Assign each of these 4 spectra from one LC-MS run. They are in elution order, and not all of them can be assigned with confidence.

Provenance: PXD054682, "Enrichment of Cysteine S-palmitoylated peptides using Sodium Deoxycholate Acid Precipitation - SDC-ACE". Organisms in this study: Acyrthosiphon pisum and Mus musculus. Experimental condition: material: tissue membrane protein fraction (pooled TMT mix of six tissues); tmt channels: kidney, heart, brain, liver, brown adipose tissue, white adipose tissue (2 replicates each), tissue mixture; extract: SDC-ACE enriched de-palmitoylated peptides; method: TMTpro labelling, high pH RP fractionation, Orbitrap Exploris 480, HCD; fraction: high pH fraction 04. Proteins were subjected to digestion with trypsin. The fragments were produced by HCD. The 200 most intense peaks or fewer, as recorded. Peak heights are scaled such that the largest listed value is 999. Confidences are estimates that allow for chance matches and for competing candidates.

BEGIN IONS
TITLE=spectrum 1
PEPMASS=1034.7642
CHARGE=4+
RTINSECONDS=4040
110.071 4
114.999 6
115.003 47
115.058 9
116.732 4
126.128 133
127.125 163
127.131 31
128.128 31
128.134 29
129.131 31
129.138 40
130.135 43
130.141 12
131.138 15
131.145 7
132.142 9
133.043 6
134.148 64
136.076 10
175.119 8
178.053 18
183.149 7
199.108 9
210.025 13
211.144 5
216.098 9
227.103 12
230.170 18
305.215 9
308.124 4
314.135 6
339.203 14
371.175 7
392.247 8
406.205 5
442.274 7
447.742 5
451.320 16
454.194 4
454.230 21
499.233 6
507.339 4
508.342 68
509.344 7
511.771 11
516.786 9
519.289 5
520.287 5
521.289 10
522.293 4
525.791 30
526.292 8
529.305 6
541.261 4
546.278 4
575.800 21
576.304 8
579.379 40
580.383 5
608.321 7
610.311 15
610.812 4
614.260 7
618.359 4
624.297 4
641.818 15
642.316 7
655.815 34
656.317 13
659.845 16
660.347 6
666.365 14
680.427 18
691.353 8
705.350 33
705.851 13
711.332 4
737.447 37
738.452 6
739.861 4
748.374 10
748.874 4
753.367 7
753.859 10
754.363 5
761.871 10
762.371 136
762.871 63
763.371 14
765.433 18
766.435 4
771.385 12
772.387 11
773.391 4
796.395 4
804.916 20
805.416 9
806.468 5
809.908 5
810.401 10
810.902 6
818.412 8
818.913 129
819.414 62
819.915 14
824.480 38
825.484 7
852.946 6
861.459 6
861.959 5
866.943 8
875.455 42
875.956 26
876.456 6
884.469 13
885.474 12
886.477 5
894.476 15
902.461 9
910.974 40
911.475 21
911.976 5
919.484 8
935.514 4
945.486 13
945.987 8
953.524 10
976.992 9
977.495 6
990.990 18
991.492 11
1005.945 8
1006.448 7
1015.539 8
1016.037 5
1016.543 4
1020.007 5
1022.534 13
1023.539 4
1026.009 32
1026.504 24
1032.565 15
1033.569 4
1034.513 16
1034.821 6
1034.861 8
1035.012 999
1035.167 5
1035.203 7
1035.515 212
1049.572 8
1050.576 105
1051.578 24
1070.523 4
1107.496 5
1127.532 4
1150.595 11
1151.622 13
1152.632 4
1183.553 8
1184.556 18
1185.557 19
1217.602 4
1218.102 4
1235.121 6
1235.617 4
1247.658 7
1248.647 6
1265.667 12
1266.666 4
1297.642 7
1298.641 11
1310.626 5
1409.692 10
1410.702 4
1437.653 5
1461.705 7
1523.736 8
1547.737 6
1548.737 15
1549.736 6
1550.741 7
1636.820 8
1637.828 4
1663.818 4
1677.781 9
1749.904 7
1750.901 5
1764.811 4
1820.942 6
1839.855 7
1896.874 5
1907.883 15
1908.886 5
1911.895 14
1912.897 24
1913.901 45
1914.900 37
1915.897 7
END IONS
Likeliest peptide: [TMTpro]-SFHTFSFGGHLNFEAYVQYREYAGFARAM[Oxidation]AALR as its M+1 isotope, likely; [TMTpro]-SFHTFSFGGHLNFEAYVQ[Deamidated]YREYAGFARAM[Oxidation]AALR, unlikely
From protein: A-kinase anchoring protein 17A (Akap17a, A0AAA9WW07); Measured neutral mass: 4135.028 Da (M+1 peak)
Assigned peaks for the first candidate: 110.07 = imm(H), 126.13 = reporter, 127.13 = reporter, 127.13 = reporter, 128.13 = reporter, 128.13 = reporter, 129.13 = reporter, 129.14 = reporter, 130.14 = reporter, 130.14 = reporter, 131.14 = reporter, 131.15 = reporter, 132.14 = reporter, 134.15 = reporter, 136.08 = imm(Y), 175.12 = y1, 305.22 = intact tag, 392.25 = b1, 546.28 = b12+++, 705.35 = b10++, 705.85 = b10++ isotope, 809.91 = b12-H2O++, 810.40 = b12-NH3++, 810.90 = b12-NH3++ isotope, 818.91 = b12++, 819.41 = b12++ isotope, 819.92 = b12++ 2nd isotope, 1034.51 = p++++, 1409.69 = b10, 1410.70 = b10 isotope, 1548.74 = b24-NH3++, 1636.82 = b12, 1637.83 = b12 isotope

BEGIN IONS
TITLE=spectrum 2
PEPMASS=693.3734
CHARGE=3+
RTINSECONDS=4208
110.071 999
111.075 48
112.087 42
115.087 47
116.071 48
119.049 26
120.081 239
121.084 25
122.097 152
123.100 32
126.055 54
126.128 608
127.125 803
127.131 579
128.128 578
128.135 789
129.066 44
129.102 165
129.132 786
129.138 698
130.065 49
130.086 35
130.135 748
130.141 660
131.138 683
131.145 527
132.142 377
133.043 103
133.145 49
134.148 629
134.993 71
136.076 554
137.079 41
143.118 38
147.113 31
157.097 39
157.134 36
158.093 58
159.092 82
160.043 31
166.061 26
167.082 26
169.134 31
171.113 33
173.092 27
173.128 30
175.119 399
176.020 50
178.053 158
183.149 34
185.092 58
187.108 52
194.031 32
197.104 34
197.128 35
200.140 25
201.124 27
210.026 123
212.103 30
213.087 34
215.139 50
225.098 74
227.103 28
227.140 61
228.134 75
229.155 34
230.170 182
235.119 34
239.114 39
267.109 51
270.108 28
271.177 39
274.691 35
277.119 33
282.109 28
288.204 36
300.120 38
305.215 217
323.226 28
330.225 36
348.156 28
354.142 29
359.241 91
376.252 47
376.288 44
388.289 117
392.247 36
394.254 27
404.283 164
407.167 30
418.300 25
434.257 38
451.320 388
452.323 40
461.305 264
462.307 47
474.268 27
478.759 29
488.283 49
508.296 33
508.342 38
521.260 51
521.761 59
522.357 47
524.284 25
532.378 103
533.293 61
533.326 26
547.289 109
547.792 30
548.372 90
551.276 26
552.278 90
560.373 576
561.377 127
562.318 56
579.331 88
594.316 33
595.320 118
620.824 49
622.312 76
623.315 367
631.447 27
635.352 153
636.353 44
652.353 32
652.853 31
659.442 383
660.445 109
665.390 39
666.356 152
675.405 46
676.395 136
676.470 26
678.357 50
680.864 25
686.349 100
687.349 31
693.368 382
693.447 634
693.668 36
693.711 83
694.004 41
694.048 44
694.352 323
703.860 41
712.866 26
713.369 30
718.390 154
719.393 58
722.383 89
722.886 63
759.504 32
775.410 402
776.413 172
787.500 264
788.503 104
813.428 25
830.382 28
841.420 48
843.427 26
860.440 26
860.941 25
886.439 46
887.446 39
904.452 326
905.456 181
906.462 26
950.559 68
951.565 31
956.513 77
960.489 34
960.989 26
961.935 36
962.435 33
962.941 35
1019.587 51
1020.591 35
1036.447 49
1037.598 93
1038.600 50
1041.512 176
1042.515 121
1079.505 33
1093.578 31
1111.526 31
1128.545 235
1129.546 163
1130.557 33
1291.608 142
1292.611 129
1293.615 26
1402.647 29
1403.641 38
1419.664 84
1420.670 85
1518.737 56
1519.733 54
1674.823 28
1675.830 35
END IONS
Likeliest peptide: [TMTpro]-VGVVQYSHEGT[Dehydrated]FEAIR, probable
Mods: a TMTpro tag on the N-terminus and dehydration on T11; Theoretical neutral mass: 2077.0917 Da; From protein: Collagen alpha-2(VI) chain (Col6a2, Q02788); Measured neutral mass: 2077.098 Da; Residues whose order the peaks leave open: none
Assigned peaks: 110.07 = imm(H), 111.08 = imm(H) isotope, 112.09 = imm(R-NH3), 120.08 = imm(F), 121.08 = imm(F) isotope, 126.13 = reporter, 127.13 = reporter, 127.13 = reporter, 128.13 = reporter, 128.14 = reporter, 129.10 = int(GV-CO), 129.13 = reporter, 129.14 = reporter, 130.14 = reporter, 130.14 = reporter, 131.14 = reporter, 131.15 = reporter, 132.14 = reporter, 133.15 = reporter, 134.15 = reporter, 136.08 = imm(Y), 137.08 = imm(Y) isotope, 157.10 = int(GV), 158.09 = y1-NH3, 175.12 = y1, 197.10 = int(SH-CO), 200.14 = int(VQ-CO), 225.10 = int(SH), 228.13 = int(VQ), 239.11 = int(HE-CO), 267.11 = int(HE), 270.11 = int(EGT[Dehydrated]), 271.18 = y2-NH3, 277.12 = int(FE), 288.20 = y2, 305.22 = intact tag, 348.16 = int(FEA), 354.14 = int(SHE), 359.24 = y3, 376.29 = a1, 404.28 = b1, 407.17 = int(HEGT[Dehydrated]), 461.31 = b2, 462.31 = b2 isotope, 488.28 = y4, 521.26 = y9++, 521.76 = y9++ isotope, 532.38 = a3, 560.37 = b3, 561.38 = b3 isotope, 631.45 = a4, 635.35 = y5, 636.35 = y5 isotope, 652.35 = b9++, 652.85 = b9++ isotope, 659.44 = b4, 660.45 = b4 isotope, 680.86 = b10++, 693.37 = p+++, 718.39 = y6, 719.39 = y6 isotope, 722.38 = b11++, 722.89 = b11++ isotope, 759.50 = a5, 775.41 = y7, 776.41 = y7 isotope, 787.50 = b5, 788.50 = b5 isotope, 860.44 = b13++, 860.94 = b13++ isotope, 886.44 = y8-H2O, 887.45 = y8-H2O isotope, 904.45 = y8, 905.46 = y8 isotope, 906.46 = y8 2nd isotope, 950.56 = b6, 951.57 = b6 isotope, 1019.59 = b7-H2O, 1020.59 = b7-H2O isotope, 1037.60 = b7, 1038.60 = b7 isotope, 1041.51 = y9, 1042.52 = y9 isotope, 1111.53 = y10-NH3, 1128.55 = y10, 1129.55 = y10 isotope, 1130.56 = y10 2nd isotope, 1291.61 = y11, 1292.61 = y11 isotope, 1293.62 = y11 2nd isotope, 1402.65 = y12-NH3, 1403.64 = y12-NH3 isotope, 1419.66 = y12, 1420.67 = y12 isotope, 1518.74 = y13, 1519.73 = y13 isotope, 1674.82 = y15, 1675.83 = y15 isotope

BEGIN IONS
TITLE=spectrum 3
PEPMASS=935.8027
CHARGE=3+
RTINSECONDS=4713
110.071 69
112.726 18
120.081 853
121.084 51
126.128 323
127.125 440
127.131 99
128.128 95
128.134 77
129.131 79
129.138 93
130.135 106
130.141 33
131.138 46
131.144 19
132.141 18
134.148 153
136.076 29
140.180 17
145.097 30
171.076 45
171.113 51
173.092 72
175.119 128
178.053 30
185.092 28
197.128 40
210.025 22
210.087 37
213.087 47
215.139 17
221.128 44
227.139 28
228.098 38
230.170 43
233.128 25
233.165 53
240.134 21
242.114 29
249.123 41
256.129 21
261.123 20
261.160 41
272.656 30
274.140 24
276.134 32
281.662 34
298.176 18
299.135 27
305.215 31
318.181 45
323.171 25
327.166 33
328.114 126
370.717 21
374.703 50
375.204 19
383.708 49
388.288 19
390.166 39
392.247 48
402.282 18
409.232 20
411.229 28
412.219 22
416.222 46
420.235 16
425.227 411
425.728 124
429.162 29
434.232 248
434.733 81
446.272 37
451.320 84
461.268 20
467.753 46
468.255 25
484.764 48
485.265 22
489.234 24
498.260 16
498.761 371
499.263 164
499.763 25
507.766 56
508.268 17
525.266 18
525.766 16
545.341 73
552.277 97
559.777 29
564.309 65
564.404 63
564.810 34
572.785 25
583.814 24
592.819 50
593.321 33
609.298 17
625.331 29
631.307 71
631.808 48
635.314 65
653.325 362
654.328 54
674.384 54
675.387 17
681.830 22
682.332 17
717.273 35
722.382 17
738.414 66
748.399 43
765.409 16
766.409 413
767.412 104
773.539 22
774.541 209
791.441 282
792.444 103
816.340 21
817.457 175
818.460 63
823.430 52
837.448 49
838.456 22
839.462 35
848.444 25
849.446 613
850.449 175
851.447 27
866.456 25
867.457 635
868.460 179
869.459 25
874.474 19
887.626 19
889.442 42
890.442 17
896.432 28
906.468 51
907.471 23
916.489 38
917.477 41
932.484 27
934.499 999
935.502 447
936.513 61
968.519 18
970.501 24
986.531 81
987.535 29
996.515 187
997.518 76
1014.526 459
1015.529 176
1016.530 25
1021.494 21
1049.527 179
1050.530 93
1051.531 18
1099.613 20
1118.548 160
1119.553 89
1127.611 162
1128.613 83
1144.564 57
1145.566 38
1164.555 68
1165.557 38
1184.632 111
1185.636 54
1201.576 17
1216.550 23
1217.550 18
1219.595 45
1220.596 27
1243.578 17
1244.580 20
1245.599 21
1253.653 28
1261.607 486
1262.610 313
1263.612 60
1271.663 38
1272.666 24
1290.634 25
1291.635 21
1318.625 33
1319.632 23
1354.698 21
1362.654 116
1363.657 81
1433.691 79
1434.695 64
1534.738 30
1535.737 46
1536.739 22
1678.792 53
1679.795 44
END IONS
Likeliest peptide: unknown
Measured neutral mass: 2804.386 Da

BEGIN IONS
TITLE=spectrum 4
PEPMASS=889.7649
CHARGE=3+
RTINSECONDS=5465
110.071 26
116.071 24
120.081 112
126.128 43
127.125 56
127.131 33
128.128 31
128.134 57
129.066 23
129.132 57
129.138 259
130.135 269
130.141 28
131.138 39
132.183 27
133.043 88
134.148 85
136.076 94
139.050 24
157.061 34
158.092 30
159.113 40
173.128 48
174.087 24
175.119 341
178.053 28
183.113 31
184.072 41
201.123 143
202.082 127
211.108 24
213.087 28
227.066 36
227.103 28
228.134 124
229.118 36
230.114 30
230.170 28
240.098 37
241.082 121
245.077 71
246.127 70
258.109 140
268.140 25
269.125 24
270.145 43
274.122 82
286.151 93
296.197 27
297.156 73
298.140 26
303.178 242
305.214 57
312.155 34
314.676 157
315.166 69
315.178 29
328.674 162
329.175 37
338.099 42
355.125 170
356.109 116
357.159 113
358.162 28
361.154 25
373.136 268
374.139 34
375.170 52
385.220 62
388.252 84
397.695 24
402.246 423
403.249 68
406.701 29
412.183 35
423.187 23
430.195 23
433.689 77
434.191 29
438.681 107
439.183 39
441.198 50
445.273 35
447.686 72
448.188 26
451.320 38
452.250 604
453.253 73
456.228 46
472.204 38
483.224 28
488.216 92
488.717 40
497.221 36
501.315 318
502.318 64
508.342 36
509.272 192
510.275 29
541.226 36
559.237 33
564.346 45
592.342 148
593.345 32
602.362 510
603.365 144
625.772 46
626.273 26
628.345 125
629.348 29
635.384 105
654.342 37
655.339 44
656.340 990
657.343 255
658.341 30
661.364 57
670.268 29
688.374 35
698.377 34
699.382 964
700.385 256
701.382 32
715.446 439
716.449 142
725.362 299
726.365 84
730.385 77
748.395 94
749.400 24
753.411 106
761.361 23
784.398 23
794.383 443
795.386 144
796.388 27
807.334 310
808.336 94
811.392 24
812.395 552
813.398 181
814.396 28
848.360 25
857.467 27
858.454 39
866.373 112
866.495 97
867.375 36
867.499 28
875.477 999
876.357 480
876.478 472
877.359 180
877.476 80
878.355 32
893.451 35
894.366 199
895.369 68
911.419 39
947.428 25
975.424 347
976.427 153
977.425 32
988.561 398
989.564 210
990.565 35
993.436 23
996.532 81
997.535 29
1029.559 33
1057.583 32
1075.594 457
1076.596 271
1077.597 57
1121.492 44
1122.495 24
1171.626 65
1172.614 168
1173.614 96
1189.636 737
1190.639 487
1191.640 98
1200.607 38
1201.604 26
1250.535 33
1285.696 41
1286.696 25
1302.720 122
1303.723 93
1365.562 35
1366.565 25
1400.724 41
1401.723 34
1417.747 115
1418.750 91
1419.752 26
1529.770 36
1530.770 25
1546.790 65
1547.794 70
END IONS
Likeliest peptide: [TMTpro]-M[Oxidation]GFC[Trioxidation]SVQEDINSLC[Carbamidomethyl]LTVVQR, probable
Mods: a TMTpro tag on the N-terminus, oxidation on M1, trioxidation on C4 and carbamidomethylation on C14; Theoretical neutral mass: 2666.2675 Da; From protein: Hydroxymethylglutaryl-CoA synthase, mitochondrial (Hmgcs2, P54869); Measured neutral mass: 2666.273 Da; Residues whose order the peaks leave open: none
Assigned peaks: 120.08 = imm(F), 126.13 = reporter, 127.13 = reporter, 127.13 = reporter, 128.13 = reporter, 128.13 = reporter, 129.13 = reporter, 129.14 = reporter, 130.14 = reporter, 130.14 = reporter, 131.14 = reporter, 133.04 = imm(C(cam)), 134.15 = reporter, 158.09 = y1-NH3, 173.13 = int(SL-CO), 174.09 = int(NS-CO), 175.12 = y1, 183.11 = int(SL-H2O), 184.07 = int(NS-H2O), 201.12 = int(SL), 202.08 = int(NS), 227.07 = int(ED-H2O), 228.13 = int(VQ), 229.12 = int(DI), 230.11 = int(QE-CO), 240.10 = int(QE-H2O), 245.08 = int(ED), 246.13 = int(LC[Carbamidomethyl]-CO), 258.11 = int(QE), 274.12 = int(LC[Carbamidomethyl]), 286.15 = y2-NH3, 297.16 = int(SVQ-H2O), 303.18 = y2, 305.21 = intact tag, 315.17 = int(SVQ), 338.10 = int(C[Trioxidation]SV), 355.13 = int(QED-H2O), 357.16 = int(C[Carbamidomethyl]LT-H2O), 358.16 = int(EDI), 361.15 = int(SLC[Carbamidomethyl]), 373.14 = int(QED), 374.14 = int(QED) isotope, 375.17 = int(C[Carbamidomethyl]LT), 385.22 = y3-NH3, 402.25 = y3, 403.25 = y3 isotope, 430.20 = int(DINS), 445.27 = b2-CH4SO, 452.25 = b1, 453.25 = b1 isotope, 472.20 = int(VQED), 501.32 = y4, 502.32 = y4 isotope, 509.27 = b2, 510.28 = b2 isotope, 592.34 = b3-CH4SO, 593.35 = b3-CH4SO isotope, 602.36 = y5, 603.37 = y5 isotope, 628.35 = a3, 629.35 = a3 isotope, 656.34 = b3, 657.34 = b3 isotope, 658.34 = b3 2nd isotope, 715.45 = y6, 716.45 = y6 isotope, 807.33 = b4, 808.34 = b4 isotope, 857.47 = y7-H2O, 858.45 = y7-NH3, 866.37 = a5, 867.38 = a5 isotope, 875.48 = y7, 876.36 = b5-H2O, 876.48 = y7 isotope, 877.36 = b5-H2O isotope, 877.48 = y7 2nd isotope, 878.36 = b5-H2O 2nd isotope, 894.37 = b5, 895.37 = b5 isotope, 975.42 = b6-H2O, 976.43 = b6-H2O isotope, 977.43 = b6-H2O 2nd isotope, 988.56 = y8, 989.56 = y8 isotope, 990.57 = y8 2nd isotope, 993.44 = b6, 1057.58 = y9-H2O, 1075.59 = y9, 1076.60 = y9 isotope, 1077.60 = y9 2nd isotope, 1121.49 = b7, 1122.50 = b7 isotope, 1171.63 = y10-H2O, 1172.61 = y10-NH3, 1173.61 = y10-NH3 isotope, 1189.64 = y10, 1190.64 = y10 isotope, 1191.64 = y10 2nd isotope, 1250.54 = b8, 1285.70 = y11-NH3, 1286.70 = y11-NH3 isotope, 1302.72 = y11, 1303.72 = y11 isotope, 1365.56 = b9, 1366.57 = b9 isotope, 1400.72 = y12-NH3, 1401.72 = y12-NH3 isotope, 1417.75 = y12, 1418.75 = y12 isotope, 1419.75 = y12 2nd isotope, 1529.77 = y13-NH3, 1530.77 = y13-NH3 isotope, 1546.79 = y13, 1547.79 = y13 isotope